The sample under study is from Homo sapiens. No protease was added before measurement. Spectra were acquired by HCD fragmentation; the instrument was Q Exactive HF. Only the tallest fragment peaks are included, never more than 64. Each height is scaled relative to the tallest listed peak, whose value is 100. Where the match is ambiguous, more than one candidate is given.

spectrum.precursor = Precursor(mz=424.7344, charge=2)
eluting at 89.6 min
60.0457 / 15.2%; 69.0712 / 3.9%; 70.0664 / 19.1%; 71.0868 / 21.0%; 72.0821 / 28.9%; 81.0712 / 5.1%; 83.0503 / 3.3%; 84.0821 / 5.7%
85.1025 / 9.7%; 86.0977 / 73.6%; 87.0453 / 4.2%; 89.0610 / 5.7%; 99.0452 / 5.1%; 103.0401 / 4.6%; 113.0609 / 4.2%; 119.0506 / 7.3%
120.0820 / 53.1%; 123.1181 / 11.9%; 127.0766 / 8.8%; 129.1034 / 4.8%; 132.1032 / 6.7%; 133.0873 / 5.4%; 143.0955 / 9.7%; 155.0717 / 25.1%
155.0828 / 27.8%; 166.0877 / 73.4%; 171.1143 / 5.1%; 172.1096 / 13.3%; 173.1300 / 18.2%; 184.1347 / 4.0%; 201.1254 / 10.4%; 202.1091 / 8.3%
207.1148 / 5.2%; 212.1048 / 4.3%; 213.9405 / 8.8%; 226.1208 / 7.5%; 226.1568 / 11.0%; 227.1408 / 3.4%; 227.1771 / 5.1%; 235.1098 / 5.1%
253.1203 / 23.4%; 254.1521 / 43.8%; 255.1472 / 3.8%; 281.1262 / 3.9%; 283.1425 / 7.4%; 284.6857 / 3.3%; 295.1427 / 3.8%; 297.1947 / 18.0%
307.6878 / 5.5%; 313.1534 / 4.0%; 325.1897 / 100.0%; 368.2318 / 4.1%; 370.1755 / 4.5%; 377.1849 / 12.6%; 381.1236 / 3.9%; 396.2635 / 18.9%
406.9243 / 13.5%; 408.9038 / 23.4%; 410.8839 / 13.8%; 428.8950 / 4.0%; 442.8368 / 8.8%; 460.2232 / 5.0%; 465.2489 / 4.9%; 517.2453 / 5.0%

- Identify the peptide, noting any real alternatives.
  1. GLGPASLSF (probable, 95%)

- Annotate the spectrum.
  y1 166.0877, y2 253.1203, b2 171.1143, b4 325.1897, y2-H2O 235.1098, b6-H2O 465.2489, a4 297.1947, internal GP 155.0828, internal SL-CO 173.1300, internal SL 201.1254, internal GPA 226.1208, internal GPAS 313.1534, Imm-S 60.0457, Imm-P 70.0664, Imm-L/I 86.0977, Imm-F 120.0820

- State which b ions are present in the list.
  b2 and b4.

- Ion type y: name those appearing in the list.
  y1 and y2.